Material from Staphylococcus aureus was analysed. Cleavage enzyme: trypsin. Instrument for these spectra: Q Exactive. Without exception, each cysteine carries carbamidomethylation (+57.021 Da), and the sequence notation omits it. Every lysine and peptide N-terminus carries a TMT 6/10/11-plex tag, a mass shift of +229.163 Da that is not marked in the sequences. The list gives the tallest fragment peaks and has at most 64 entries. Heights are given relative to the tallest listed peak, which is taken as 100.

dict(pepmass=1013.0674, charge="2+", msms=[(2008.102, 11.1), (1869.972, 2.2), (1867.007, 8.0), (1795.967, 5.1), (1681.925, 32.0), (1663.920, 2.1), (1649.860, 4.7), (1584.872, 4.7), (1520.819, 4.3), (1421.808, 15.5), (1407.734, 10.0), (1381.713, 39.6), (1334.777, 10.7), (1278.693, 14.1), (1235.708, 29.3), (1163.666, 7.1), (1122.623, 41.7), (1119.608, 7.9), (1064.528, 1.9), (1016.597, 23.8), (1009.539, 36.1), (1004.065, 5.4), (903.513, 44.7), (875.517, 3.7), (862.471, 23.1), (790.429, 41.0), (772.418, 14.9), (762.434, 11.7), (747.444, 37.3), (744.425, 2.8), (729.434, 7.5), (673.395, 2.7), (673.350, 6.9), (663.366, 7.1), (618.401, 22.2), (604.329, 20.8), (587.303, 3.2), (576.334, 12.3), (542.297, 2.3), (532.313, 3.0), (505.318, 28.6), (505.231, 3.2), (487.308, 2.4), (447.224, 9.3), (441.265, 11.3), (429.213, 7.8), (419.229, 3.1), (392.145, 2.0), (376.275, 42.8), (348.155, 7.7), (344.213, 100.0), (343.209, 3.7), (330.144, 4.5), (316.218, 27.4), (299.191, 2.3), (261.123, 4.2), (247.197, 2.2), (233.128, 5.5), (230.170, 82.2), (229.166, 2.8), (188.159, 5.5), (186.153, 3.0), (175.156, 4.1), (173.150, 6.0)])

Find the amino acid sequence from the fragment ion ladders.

The precursor ion (m/z 1013.0674, charge 2+) has a neutral mass of 2024.120 Da.

y-ion ladder, read starting at the C-terminus, from H2O plus a proton (19.018):
y1 376.275: +357.257 = K(+229.16)
y2 505.318: +129.043 = E
y3 618.401: +113.083 = L/I
y4 747.444: +129.043 = E
y5 862.471: +115.027 = D
y6 1009.539: +147.068 = F
y7 1122.623: +113.084 = L/I
y8 1235.708: +113.085 = L/I
y9 1334.777: +99.069 = V
y10 1421.808: +87.031 = S
y11 1584.872: +163.064 = Y
y12 1681.925: +97.053 = P
What remains between the final y ion and the whole peptide (MH+)? 343.20 = N with the terminal +229.16

b series from the N-terminal end, starting value H+ (1.007):
b1 344.213: +343.206 = N with the terminal +229.16
b2 441.265: +97.052 = P
b3 604.329: +163.064 = Y
b5 790.429: +186.100 = a gap consistent with S + V
b6 903.513: +113.084 = L/I
b7 1016.597: +113.084 = L/I
b8 1163.666: +147.069 = F
b9 1278.693: +115.027 = D
b10 1407.734: +129.041 = E
b11 1520.819: +113.085 = L/I
b12 1649.860: +129.041 = E
What remains between the final b ion and the whole peptide (MH+, less water)? 357.26 = K(+229.16)

The peptide matched here is NPYSVILFDEIEK; its mass is calculated as 2024.124 Da. Caveat: nothing in these steps tells L from I.

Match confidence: 0.99
Interpreted peaks:
230.170  cleaved tag
233.128  int(PY-CO)
261.123  int(PY)
316.218  a1
330.144  int(PYS-H2O)
344.213  b1
348.155  int(PYS)
376.275  y1
392.145  int(FDE)
441.265  b2
447.224  int(PYSV)
487.308  y2-H2O
505.231  int(LFDE)
505.318  y2
576.334  a3
587.303  b3-NH3
604.329  b3
618.401  y3
673.350  b4-H2O
673.395  int(PYSVIL)
729.434  y4-H2O
747.444  y4
762.434  a5
772.418  b5-H2O
790.429  b5
862.471  y5
875.517  a6
903.513  b6
1004.065  precursor-H2O++
1009.539  y6
1016.597  b7
1122.623  y7
1163.666  b8
1235.708  y8
1278.693  b9
1334.777  y9
1407.734  b10
1421.808  y10
1520.819  b11
1584.872  y11
1649.860  b12
1663.920  y12-H2O
1681.925  y12